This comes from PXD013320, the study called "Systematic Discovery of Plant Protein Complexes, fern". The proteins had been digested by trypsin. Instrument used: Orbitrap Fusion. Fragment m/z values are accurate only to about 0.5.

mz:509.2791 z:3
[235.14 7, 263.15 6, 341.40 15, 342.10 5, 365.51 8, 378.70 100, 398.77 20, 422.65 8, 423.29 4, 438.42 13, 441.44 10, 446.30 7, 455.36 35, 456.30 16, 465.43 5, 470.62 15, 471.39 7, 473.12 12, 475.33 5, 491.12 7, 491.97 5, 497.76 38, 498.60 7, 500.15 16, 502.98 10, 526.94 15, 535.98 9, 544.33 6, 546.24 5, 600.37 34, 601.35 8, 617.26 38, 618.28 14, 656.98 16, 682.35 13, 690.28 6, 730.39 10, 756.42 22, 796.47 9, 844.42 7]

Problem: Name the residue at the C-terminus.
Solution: That is lysine (K).

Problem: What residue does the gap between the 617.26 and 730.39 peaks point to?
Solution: For a gap of 113.13, the match is leucine or isoleucine (L/I), with residue mass 113.08.

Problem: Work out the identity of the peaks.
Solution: 617.26 = y5, 730.39 = y6 +I, 365.51 = y6++, 844.42 = y7 +N, 422.65 = y7++, 535.98 = y9++ +PE, 682.35 = b6, 796.47 = b7 +N, 398.77 = b7++, 455.36 = b8++ +I, 526.94 = y9-H2O++, 446.30 = b8-H2O++, 618.28 = y5 iso1

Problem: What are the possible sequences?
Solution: KVLDPENINENIK
Est. probability: 0.99

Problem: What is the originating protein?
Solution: Aminotransferase class I/classII large domain-containing protein (KP509_09G019400, A0A8T2U502), residues 5 to 17; the same sequence is also encoded elsewhere (other genes: 1).

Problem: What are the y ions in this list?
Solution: y5, y6, y7 and y9.

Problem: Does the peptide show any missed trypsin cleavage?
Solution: 1, C-terminal to K1.

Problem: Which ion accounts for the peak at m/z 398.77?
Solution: Ion: b7++. m/z: 398.77. Corresponds to the first 7 residues (KVLDPEN), charge 2+.